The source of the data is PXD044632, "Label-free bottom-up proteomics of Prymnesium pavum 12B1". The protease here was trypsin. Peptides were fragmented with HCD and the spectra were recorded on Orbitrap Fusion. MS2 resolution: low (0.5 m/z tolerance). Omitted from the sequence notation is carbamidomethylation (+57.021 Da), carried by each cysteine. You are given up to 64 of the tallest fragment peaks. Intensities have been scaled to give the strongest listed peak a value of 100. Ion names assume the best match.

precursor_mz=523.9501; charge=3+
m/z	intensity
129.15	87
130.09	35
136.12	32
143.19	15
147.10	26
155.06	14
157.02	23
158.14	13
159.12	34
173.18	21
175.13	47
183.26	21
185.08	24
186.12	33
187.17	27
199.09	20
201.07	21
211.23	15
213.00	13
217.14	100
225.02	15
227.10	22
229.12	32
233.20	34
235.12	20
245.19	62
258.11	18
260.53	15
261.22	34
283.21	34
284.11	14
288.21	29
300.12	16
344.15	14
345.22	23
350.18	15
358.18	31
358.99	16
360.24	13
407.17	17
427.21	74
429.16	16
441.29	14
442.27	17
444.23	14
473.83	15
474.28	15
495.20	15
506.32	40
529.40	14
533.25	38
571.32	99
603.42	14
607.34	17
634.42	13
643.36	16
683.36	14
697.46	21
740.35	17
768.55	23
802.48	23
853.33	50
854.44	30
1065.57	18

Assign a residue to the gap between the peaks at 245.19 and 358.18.
The gap amounts to 112.99; the matching residue is leucine or isoleucine (L/I) at residue mass 113.08.

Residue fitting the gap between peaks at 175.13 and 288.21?
The gap comes to 113.08. The residue that fits is leucine or isoleucine (L/I), residue mass 113.08.

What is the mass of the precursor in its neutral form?
Evaluating 3 × (m/z − 1.00728) gives 1568.828 Da.

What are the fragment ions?
mz,ion
175.13,y1
288.21,y2
345.22,y3
173.18,y3++
474.28,y4
571.32,y5
427.21,y8++
1065.57,y10
533.25,y10++
245.19,b2
358.18,b3
227.10,b2-H2O
217.14,a2

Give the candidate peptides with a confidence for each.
{"PFIFPDPGKPEGIR": "99%"}